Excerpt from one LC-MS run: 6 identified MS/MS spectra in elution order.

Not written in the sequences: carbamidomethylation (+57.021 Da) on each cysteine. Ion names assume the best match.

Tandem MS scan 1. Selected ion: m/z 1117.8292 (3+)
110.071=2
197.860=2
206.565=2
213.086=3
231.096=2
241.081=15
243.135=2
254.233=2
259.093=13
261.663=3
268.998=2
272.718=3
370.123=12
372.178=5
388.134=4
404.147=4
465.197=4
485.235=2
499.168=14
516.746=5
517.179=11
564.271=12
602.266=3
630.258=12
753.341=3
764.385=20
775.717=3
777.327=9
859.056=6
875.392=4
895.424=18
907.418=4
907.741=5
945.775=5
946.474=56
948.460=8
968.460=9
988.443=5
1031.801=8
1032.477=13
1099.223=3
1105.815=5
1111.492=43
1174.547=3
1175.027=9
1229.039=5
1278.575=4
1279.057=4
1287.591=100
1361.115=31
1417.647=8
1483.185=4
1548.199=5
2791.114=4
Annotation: y6+ 564.271, y8+ +SI 764.385, y9+ +M 895.424, y10+ +H 1032.477, y10++ 516.746, y14++ 753.341, y16++ +ML 875.392, y18++ +PE 988.443, y21++ +SER 1174.547, y23++ +PE 1287.591, y24++ +F 1361.115, y25++ +L 1417.647, b2+ +EE 259.093, b3+ +E 388.134, b4+ +E 517.179, b5+ +L 630.258, b6+ +F 777.327, y23-H2O++ 1278.575, y23-NH3++ 1279.057, b2-H2O+ 241.081, b3-H2O+ 370.123, b4-H2O+ 499.168, a2+ 231.096, a5+ 602.266, parent-H2O+++ 1111.492, int EL 243.135, int EEL 372.178, immonium H 110.071
Proposed peptide: EEEELFPESERPEMLSEQEHMSISGSSAR with an M+1 precursor - 0.90
Molecular formula: C138H216N38O55S2; Backbone bonds with an ion: 13 of 28; Protein: Poly(U)-binding-splicing factor PUF60 (PUF60, Q9UHX1); Residues the ladder does not order: P7-E8, S9-R11, P12-E13, M14-L15, S16-E19, S22-I23, S24-R29

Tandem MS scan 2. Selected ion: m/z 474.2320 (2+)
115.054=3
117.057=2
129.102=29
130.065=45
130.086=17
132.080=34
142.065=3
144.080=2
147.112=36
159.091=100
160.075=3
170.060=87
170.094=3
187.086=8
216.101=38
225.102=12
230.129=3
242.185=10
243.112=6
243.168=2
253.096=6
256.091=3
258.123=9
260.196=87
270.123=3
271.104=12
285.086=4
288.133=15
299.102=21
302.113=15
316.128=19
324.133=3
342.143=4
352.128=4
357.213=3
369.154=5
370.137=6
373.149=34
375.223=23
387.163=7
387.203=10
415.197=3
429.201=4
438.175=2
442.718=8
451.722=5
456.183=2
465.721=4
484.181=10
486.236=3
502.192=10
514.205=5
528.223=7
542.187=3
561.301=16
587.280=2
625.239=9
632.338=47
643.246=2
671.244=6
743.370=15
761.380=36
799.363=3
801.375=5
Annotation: y1+ +K 147.112, y2+ +L 260.196, y3+ +N(deam) 375.223, y4+ +W 561.301, y5+ +A 632.338, y6+ +E 761.380, b2+ +WE 316.128, b3+ +A 387.163, y1-H2O+ 129.102, y1-NH3+ 130.086, y2-H2O+ 242.185, y2-NH3+ 243.168, y3-H2O+ 357.213, y6-H2O+ 743.370, b3-H2O+ 369.154, b5-NH3+ 671.244, a2+ 288.133, parent-NH3++ 465.721, int AW-CO 230.129, int AW 258.123, int WN(deam) 302.113, int AWN(deam) 373.149, int WN(deam)L 415.197, int AWN(deam)L 486.236, int EAWN(deam) 502.192, immonium W 159.091
Proposed peptide: WEAWN(deam)LK - 0.99
Molecular formula: C46H62N10O12; Backbone bonds with an ion: 6 of 6; Protein: Acyl-CoA-binding domain-containing protein 7 (ACBD7, Q8N6N7); Residues the ladder does not order: none

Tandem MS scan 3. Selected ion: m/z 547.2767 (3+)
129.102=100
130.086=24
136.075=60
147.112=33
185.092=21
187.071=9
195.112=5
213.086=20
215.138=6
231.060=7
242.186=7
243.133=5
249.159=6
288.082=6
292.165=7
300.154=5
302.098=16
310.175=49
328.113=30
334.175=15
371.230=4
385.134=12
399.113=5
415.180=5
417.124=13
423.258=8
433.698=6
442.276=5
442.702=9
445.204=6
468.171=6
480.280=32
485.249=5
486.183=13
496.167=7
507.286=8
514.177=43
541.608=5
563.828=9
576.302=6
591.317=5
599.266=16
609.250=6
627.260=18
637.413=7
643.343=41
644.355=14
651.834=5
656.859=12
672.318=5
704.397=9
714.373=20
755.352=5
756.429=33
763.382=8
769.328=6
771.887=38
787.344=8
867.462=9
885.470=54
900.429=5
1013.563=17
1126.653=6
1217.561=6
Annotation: y1+ +K 147.112, y2+ +Y 310.175, y3+ +L 423.258, y4+ +G 480.280, y5+ +Y 643.343, y6+ +L 756.429, y7+ +E 885.470, y8+ +K 1013.563, y8++ 507.286, y9+ +L 1126.653, y9++ 563.828, y11++ +GE 656.859, y12++ +D 714.373, y13++ +D 771.887, b2+ +PD 213.086, b3+ +D 328.113, b4+ +G 385.134, b5+ +E 514.177, b6+ +L 627.260, b7+ +K 755.352, b8++ +E 442.702, b11+ +LYG 1217.561, y1-H2O+ 129.102, y1-NH3+ 130.086, y2-H2O+ 292.165, y7-H2O+ 867.462, b5-H2O+ 496.167, b6-H2O+ 609.250, b8-H2O++ 433.698, a2+ 185.092, a5+ 486.183, a6+ 599.266, int GE 187.071, int EL-CO 215.138, int DD 231.060, int LK 242.186, int EL 243.133, int DDG 288.082, int GEL 300.154, int DGE 302.098, int LYG 334.175, int ELK 371.230, int DGEL 415.180, int DDGE 417.124, immonium Y 136.075
Proposed peptide: PDDGELKELYGLYK - 0.99
Molecular formula: C75H114N16O25; Backbone bonds with an ion: 13 of 13; Protein: Acyl-CoA-binding domain-containing protein 7 (ACBD7, Q8N6N7); Residues the ladder does not order: none

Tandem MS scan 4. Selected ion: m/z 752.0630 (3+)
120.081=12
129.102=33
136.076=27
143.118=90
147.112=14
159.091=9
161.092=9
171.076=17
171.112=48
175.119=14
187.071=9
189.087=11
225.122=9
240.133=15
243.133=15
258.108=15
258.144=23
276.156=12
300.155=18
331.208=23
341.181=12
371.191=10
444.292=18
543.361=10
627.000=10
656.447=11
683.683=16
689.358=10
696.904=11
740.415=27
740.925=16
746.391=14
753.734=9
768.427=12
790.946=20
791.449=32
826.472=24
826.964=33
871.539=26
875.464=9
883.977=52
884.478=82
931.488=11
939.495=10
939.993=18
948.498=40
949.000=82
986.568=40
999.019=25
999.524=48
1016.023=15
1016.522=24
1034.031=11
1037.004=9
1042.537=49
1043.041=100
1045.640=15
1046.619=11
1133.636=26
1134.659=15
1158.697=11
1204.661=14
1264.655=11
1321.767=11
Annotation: y1+ +K 147.112, y2+ +E 276.156, y10+ 1158.697, y11+ +Y 1321.767, y12++ +A 696.904, y13++ +S 740.415, y14++ +T 790.946, y15++ +A 826.472, y16++ +D 883.977, y17++ +E 948.498, y18++ +T 999.019, y19++ +S 1042.537, b2+ +GL 171.112, b3+ +S 258.144, y1-H2O+ 129.102, y16-NH3++ 875.464, y17-H2O++ 939.495, y17-NH3++ 939.993, y19-NH3++ 1034.031, b3-H2O+ 240.133, b4-H2O+ 341.181, a2+ 143.118, parent-NH3+++ 746.391, immonium Y 136.076, y14++ isotope 791.449, y16++ isotope 884.478, y17++ isotope 949.000, y18++ isotope 999.524, y19++ isotope 1043.041
Proposed peptide: GLSTEDATSAYISKAKELIEK - 0.99
Molecular formula: C98H164N24O36; Backbone bonds with an ion: 12 of 20; Protein: Acyl-CoA-binding domain-containing protein 7 (ACBD7, Q8N6N7); Residues the ladder does not order: G1-L2, I12-I19

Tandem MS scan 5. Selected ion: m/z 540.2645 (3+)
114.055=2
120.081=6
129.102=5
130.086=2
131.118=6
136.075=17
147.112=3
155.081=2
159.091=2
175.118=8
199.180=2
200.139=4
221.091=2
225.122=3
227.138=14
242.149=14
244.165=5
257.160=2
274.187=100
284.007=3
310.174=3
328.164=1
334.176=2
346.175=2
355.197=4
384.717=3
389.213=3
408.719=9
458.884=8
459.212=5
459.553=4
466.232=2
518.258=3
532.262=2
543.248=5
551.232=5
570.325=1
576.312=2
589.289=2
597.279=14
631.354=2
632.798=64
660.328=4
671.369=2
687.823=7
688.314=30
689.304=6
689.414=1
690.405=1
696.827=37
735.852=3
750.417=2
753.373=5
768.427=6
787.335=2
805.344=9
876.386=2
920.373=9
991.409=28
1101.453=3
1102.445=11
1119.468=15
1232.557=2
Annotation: y1+ +R 175.118, y2+ +V 274.187, y3+ +D 389.213, y4+ +E 518.258, y5+ +A 589.289, y6+ +A 660.328, y7++ +R 408.719, y8++ +D 466.232, y10++ +DF 597.279, y11++ +A 632.798, y12++ +Q 696.827, y13++ +L 753.373, b1+ +(ac)-A 114.055, b2+ +L 227.138, b3+ +Q 355.197, y2-NH3+ 257.160, y12-H2O++ 687.823, y12-NH3++ 688.314, int LQ 242.149, immonium F 120.081
Proposed peptide: (ac)-ALQADFDRAAEDVR - 0.99
Molecular formula: C68H107N21O25; Backbone bonds with an ion: 12 of 13; Protein: Acyl-CoA-binding domain-containing protein 7 (ACBD7, Q8N6N7); Residues the ladder does not order: D5-F6

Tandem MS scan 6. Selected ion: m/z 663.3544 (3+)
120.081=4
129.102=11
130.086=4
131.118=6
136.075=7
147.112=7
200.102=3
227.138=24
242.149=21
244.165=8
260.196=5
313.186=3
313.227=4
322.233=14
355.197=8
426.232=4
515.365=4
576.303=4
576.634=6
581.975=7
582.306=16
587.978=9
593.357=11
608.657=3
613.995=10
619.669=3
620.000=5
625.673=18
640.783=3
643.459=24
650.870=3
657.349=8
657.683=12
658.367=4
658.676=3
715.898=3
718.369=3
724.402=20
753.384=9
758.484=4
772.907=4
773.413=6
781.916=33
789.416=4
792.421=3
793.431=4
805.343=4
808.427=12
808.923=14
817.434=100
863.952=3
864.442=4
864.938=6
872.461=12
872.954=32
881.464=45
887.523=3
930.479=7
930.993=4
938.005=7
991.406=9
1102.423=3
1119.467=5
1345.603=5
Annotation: y1+ +K 147.112, y2+ +L 260.196, y5+ +VRK 643.459, y5++ 322.233, y6+ +D 758.484, y7+ +E 887.523, y10++ +RAA 593.357, y11++ +D 650.870, y12++ +F 724.402, y13++ +D 781.916, y14++ +A 817.434, y15++ +Q 881.464, y15+++ 587.978, y16++ +L 938.005, y16+++ 625.673, b2+ +(ac)-AL 227.138, b3+ +Q 355.197, b4+ +A 426.232, b12+ 1345.603, b15++ +VRK 864.938, y1-H2O+ 129.102, y1-NH3+ 130.086, y13-H2O++ 772.907, y14-H2O++ 808.427, y14-NH3++ 808.923, y15-H2O++ 872.461, y15-NH3++ 872.954, parent-H2O+++ 657.349, parent-NH3+++ 657.683, int QA 200.102, int LQ 242.149, int LQA 313.186, immonium F 120.081, y13-H2O++ isotope 773.413
Proposed peptide: (ac)-ALQADFDRAAEDVRKLK - 0.99
Molecular formula: C86H142N26O28; Backbone bonds with an ion: 12 of 16; Protein: Acyl-CoA-binding domain-containing protein 7 (ACBD7, Q8N6N7); Residues the ladder does not order: R8-A10, V13-K15

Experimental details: The sample was sourced from Homo sapiens. The sample was digested using trypsin. Fragmentation method: HCD.